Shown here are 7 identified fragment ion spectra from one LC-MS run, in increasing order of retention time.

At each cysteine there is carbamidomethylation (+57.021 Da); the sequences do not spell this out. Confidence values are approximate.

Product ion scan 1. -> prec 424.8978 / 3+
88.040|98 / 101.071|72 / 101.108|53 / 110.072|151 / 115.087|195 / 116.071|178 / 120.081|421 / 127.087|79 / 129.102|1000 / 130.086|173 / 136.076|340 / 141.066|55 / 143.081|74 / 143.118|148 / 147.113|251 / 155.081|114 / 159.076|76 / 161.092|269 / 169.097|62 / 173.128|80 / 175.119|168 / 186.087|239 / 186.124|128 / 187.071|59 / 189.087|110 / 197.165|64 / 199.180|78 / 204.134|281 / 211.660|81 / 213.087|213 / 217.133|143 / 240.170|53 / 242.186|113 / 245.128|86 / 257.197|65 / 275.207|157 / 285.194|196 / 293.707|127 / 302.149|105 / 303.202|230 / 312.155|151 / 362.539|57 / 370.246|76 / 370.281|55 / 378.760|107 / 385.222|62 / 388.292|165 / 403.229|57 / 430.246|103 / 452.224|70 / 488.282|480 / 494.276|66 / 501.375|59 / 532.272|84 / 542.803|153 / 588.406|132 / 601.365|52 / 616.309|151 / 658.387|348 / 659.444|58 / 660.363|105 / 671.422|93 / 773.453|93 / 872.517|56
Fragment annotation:
175.119,y1
403.229,y3
532.272,y4
660.363,y5
773.453,y6
872.517,y7
494.276,y8++
542.803,y9++
189.087,b2
385.222,y3-H2O
161.092,a2
88.040,Imm-D
101.108,Imm-K
Potential peptides:
- TSPDVIKEVER [0.90]
Precursor error: -0.4 ppm | Share of listed intensity explained: 15% | Cleavages seen: 8 of 10 | Protein match: Flagellar motor switch protein FliG (fliG, C7GBW2) | Measured neutral mass: 1271.672 Da
Probable co-eluting peptide: KKIPFGIGQVGK, 3+, precursor 424.60. Ions: y1 147.113, y2 204.134, b2 257.197, y3 303.202, b3 370.281, y5 488.282, y6 601.365, y7 658.387, b6 671.422

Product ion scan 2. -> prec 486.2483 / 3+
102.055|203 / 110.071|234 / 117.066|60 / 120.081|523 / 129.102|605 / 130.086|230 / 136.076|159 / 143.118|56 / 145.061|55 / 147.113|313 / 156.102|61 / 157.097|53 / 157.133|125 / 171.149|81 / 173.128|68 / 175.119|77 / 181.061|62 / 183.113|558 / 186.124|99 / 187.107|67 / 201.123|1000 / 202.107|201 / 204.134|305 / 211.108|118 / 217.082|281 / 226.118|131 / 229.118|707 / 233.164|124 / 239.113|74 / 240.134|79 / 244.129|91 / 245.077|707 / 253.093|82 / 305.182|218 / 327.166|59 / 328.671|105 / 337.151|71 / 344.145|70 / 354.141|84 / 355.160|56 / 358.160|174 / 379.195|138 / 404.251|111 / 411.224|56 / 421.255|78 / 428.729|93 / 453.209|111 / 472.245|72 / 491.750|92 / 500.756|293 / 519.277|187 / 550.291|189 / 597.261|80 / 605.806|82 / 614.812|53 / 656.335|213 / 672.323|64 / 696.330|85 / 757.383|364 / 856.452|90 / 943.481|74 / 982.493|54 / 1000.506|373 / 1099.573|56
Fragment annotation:
147.113,y1
204.134,y2
305.182,y3
404.251,y4
519.277,y5
656.335,y6
328.671,y6++
757.383,y7
379.195,y7++
856.452,y8
428.729,y8++
943.481,y9
472.245,y9++
1000.506,y10
500.756,y10++
1099.573,y11
550.291,y11++
614.812,y12++
672.323,y13++
229.118,b2
358.160,b3
129.102,y1-H2O
130.086,y1-NH3
186.124,y2-H2O
187.107,y2-NH3
982.493,y10-H2O
491.750,y10-H2O++
605.806,y12-H2O++
211.108,b2-H2O
201.123,a2
117.066,internal GS-CO
145.061,internal GS
157.097,internal VG
217.082,internal DE-CO
226.118,internal VGS-H2O
239.113,internal TH
244.129,internal VGS
245.077,internal DE
253.093,internal HD
344.145,internal DEV
354.141,internal THD
453.209,internal VTHD
102.055,Imm-E
110.071,Imm-H
Potential peptides:
- LDEVGSVTHDVTGK [0.99]
Precursor error: +1.7 ppm | Share of listed intensity explained: 77% | Cleavages seen: 13 of 13 | Protein match: Small ribosomal subunit protein uS5 (rpsE, C7GCY7) | Measured neutral mass: 1455.723 Da

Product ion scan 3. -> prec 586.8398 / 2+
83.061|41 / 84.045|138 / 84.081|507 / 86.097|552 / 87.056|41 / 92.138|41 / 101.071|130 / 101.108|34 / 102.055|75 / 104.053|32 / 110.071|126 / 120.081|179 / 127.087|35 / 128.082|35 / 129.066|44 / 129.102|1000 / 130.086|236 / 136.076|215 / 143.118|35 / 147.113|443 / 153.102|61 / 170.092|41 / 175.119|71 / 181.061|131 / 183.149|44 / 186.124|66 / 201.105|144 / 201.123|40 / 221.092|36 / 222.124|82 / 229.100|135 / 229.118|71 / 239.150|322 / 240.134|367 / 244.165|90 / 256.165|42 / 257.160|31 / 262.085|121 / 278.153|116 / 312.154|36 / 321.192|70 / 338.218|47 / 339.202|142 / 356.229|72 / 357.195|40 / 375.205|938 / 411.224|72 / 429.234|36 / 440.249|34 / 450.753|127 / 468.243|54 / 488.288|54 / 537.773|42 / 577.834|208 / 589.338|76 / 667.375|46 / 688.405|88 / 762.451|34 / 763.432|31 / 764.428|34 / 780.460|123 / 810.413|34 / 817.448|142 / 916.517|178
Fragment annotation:
147.113,y1
278.153,y2
375.205,y3
488.288,y4
589.338,y5
688.405,y6
817.448,y7
916.517,y8
257.160,b2
356.229,b3
129.102,y1-H2O
130.086,y1-NH3
357.195,y3-H2O
239.150,b2-H2O
240.134,b2-NH3
338.218,b3-H2O
339.202,b3-NH3
468.243,b4-NH3
667.375,b6-H2O
780.460,b7-H2O
101.071,a1
577.834,p-H2O++
201.105,internal PM-CO
201.123,internal VT
229.100,internal PM
229.118,internal VE
429.234,internal VEVT
84.045,Imm-E-H2O
84.081,Imm-K-NH3
86.097,Imm-L/I
101.108,Imm-K
102.055,Imm-E
104.053,Imm-M
Potential peptides:
- QKVEVTIPMK [0.99]
Precursor error: +1.3 ppm | Share of listed intensity explained: 76% | Cleavages seen: 8 of 9 | Protein match: Ribosome hibernation promoting factor (raiA, C7G8P2) | Measured neutral mass: 1171.665 Da

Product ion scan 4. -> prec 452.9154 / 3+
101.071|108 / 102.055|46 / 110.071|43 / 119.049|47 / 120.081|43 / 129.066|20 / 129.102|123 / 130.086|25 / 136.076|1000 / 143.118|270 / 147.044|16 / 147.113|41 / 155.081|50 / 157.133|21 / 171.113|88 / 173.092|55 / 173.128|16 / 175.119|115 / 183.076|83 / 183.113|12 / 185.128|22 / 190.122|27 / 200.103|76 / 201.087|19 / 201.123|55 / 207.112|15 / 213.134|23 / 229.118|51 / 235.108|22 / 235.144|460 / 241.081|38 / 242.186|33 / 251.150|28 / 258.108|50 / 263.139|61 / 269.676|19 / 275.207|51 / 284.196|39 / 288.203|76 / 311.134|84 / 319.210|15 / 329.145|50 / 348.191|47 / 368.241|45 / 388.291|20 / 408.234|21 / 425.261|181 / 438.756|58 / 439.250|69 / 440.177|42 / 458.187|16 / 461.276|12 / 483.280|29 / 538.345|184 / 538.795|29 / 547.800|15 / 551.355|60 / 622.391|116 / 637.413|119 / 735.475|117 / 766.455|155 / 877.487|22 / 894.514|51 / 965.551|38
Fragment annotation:
175.119,y1
288.203,y2
425.261,y3
213.134,y3++
538.345,y4
269.676,y4++
637.413,y5
319.210,y5++
766.455,y6
894.514,y7
965.551,y8
483.280,y8++
547.800,y9++
263.139,b2
408.234,y3-NH3
877.487,y7-NH3
438.756,y7-H2O++
439.250,y7-NH3++
538.795,y9-H2O++
235.144,a2
173.092,internal EA-CO
183.076,internal EA-H2O
200.103,internal AQ
201.087,internal EA
201.123,internal VE-CO
229.118,internal VE
251.150,internal IH
258.108,internal QE
311.134,internal EAQ-H2O
329.145,internal EAQ
458.187,internal EAQE
101.071,Imm-Q
102.055,Imm-E
110.071,Imm-H
136.076,Imm-Y
Potential peptides:
- YVEAQEVIHLR [0.99]
Precursor error: +3.4 ppm | Share of listed intensity explained: 70% | Cleavages seen: 9 of 10 | Measured neutral mass: 1355.724 Da
Probable co-eluting peptide: GLLAYLKK, 2+, precursor 453.30. Ions: y1 147.113, b2 171.113, y2 275.207, b3 284.196, y3 388.291, y4 551.355, y5 622.391, y6 735.475

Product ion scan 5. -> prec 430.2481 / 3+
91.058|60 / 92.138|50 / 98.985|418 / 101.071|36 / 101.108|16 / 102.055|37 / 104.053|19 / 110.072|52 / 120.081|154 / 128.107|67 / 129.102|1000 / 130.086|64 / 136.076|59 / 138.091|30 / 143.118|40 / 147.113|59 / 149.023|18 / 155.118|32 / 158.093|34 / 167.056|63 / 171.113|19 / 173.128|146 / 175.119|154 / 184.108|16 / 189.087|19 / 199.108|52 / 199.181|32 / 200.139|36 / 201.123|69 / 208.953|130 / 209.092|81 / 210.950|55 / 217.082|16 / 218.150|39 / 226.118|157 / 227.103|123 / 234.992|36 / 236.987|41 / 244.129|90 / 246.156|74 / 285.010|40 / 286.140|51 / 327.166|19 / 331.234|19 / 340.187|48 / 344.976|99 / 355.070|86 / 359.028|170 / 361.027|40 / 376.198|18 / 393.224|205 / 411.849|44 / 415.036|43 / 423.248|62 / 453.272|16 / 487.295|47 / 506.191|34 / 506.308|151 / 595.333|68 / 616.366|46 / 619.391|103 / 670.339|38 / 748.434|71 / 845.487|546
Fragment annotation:
175.119,y1
246.156,y2
393.224,y3
506.308,y4
619.391,y5
748.434,y6
845.487,y7
423.248,y7++
487.295,y8++
595.333,y10++
201.123,b2
670.339,b6
158.093,y1-NH3
376.198,y3-NH3
173.128,a2
340.187,internal PEI
453.272,internal PEIL
101.108,Imm-K
102.055,Imm-E
120.081,Imm-F
Potential peptides:
- VTDKPEILFAR [0.99]
Precursor error: +2.9 ppm | Share of listed intensity explained: 36% | Cleavages seen: 10 of 10 | Protein match: Methionine--tRNA ligase (metG, C7GAP2) | Measured neutral mass: 1287.722 Da

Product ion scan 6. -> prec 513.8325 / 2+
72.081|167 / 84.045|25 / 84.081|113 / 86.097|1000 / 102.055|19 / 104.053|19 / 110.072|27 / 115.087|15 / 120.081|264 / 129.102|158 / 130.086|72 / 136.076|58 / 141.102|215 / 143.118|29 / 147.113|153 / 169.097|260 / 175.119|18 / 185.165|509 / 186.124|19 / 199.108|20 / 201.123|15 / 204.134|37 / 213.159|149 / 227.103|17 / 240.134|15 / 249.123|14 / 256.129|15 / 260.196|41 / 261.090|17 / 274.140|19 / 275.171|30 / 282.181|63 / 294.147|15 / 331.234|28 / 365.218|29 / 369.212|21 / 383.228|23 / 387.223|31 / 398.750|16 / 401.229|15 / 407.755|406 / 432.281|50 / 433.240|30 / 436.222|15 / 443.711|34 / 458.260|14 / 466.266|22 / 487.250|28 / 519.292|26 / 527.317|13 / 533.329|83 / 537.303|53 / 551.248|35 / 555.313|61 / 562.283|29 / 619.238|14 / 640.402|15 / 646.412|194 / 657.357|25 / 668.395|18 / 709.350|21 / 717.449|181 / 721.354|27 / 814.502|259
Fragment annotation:
147.113,y1
260.196,y2
331.234,y3
432.281,y4
533.329,y5
646.412,y6
717.449,y7
814.502,y8
407.755,y8++
213.159,b2
129.102,y1-H2O
130.086,y1-NH3
398.750,y8-H2O++
185.165,a2
141.102,internal PA-CO
169.097,internal PA
256.129,internal TTA-H2O
274.140,internal TTA
282.181,internal PAL
383.228,internal PALT
387.223,internal ALTT
555.313,internal PALTTA
72.081,Imm-V
84.081,Imm-K-NH3
86.097,Imm-L/I
Potential peptides:
- IVPALTTALK [0.99]
Precursor error: +1.9 ppm | Share of listed intensity explained: 79% | Cleavages seen: 8 of 9 | Protein match: Caffeyl-CoA reductase-Etf complex subunit CarE (etfA, C7G573) | Measured neutral mass: 1025.650 Da

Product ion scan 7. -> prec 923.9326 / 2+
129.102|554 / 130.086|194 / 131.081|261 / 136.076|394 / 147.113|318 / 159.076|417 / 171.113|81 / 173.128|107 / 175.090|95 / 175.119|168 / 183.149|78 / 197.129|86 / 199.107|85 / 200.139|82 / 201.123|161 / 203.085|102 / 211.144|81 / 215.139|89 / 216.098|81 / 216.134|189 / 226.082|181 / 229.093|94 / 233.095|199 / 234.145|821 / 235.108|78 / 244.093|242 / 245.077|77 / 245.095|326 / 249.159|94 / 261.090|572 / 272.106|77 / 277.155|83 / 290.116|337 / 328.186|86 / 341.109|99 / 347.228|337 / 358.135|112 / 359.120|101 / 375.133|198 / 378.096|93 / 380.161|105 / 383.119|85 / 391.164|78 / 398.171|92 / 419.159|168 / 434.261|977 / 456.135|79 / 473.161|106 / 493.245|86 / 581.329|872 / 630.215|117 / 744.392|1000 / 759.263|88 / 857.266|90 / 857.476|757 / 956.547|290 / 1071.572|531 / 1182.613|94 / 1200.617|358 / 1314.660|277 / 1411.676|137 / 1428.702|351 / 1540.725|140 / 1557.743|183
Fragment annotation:
147.113,y1
234.145,y2
347.228,y3
434.261,y4
581.329,y5
744.392,y6
857.476,y7
956.547,y8
1071.572,y9
1200.617,y10
1314.660,y11
1428.702,y12
1557.743,y13
159.076,b2
290.116,b3
419.159,b4
129.102,y1-H2O
130.086,y1-NH3
216.134,y2-H2O
1182.613,y10-H2O
1411.676,y12-NH3
1540.725,y13-NH3
272.106,b3-H2O
630.215,b6-NH3
759.263,b7-NH3
131.081,a2
391.164,a4
173.128,internal SL-CO
175.090,internal AM-CO
201.123,internal SL
203.085,internal AM
216.098,internal EN-CO
226.082,internal EN-H2O
229.093,internal NN
233.095,internal ME-CO
235.108,internal FS
244.093,internal EN
245.077,internal ED
249.159,internal LY-CO
261.090,internal ME
277.155,internal LY
328.186,internal DVL
341.109,internal NED-H2O
358.135,internal ENN
359.120,internal NED
375.133,internal MEN
380.161,internal YFS-H2O
398.171,internal YFS
473.161,internal NNED
136.076,Imm-Y
Potential peptides:
- SAMENNEDVLYFSLSK [0.99]
Precursor error: +2.8 ppm | Share of listed intensity explained: 90% | Cleavages seen: 14 of 15 | Measured neutral mass: 1845.851 Da

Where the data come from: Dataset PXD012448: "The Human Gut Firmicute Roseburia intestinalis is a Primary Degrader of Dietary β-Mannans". Species sampled: Roseburia intestinalis L1-82. Sample conditions: strain: L1-82; genome: PRJNA30005; medium: YCFA with 0.5% glucose; time: mid-exponential phase. Digestion: trypsin. Mass spectrometer Q Exactive, fragmentation HCD.